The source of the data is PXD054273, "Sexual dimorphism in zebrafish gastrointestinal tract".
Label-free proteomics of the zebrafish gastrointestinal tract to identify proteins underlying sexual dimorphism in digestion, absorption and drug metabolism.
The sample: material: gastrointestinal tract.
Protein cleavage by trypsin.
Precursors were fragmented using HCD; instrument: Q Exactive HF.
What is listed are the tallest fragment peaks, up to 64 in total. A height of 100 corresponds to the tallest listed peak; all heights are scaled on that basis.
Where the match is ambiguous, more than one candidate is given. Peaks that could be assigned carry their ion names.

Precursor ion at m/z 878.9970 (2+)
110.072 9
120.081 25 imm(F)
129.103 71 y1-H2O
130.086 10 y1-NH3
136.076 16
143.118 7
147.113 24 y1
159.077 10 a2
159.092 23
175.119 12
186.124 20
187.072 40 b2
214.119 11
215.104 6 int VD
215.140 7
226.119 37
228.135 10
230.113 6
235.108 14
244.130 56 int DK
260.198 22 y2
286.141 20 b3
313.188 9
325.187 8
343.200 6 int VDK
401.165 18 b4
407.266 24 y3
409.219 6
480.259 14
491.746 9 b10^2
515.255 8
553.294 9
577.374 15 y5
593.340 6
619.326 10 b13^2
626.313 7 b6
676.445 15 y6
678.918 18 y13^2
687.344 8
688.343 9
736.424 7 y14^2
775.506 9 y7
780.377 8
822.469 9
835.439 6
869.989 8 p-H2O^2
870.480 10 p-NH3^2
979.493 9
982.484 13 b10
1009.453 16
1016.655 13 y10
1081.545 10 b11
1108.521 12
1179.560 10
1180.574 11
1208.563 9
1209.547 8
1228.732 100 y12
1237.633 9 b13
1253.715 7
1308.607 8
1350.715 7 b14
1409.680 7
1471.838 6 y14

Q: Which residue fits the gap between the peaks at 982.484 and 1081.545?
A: With a residue mass of 99.068, valine (V) matches the gap of 99.061.

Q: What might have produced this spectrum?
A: DAVDKPDGLAVVGIFLK [secure]

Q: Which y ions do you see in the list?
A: y1, y2, y3, y5, y6, y7, y10, y12, y13 and y14.